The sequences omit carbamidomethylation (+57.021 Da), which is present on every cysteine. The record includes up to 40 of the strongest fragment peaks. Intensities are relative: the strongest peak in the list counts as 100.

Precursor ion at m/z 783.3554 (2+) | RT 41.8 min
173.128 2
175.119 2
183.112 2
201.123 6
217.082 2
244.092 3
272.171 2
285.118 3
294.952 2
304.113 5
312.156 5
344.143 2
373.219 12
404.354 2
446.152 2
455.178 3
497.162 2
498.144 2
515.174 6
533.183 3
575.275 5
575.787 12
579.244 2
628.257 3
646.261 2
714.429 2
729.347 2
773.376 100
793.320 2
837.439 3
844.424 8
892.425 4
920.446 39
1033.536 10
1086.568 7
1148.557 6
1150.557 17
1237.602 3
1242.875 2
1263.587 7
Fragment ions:
  175.119 y(1)+
  272.171 y(2)+
  373.219 y(3)+
  575.275 y(5)+
  773.376 y(7)+
  920.446 y(8)+
  1033.536 y(9)+
  1148.557 y(10)+
  1263.587 y(11)+
  533.183 b(5)+
  646.261 b(6)+
  285.118 b(3)-H2O+
  515.174 b(5)-H2O+
  628.257 b(6)-H2O+
  217.082 internal DT
  244.092 internal QD
  304.113 internal TSD
  344.143 internal DDL
  446.152 internal SQDD
Top candidate: SSQDDLFPTSDTPR
Estimated probability: 99%
Also possible: none in contention
Elemental formula: C65H100N18O27
Calculated monoisotopic mass: 1564.7005 Da
Order not fixed by the main ion series: S1-Q3, P8-T9, S10-D11

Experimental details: The sample was prepared from Homo sapiens. The data were collected using HCD fragmentation.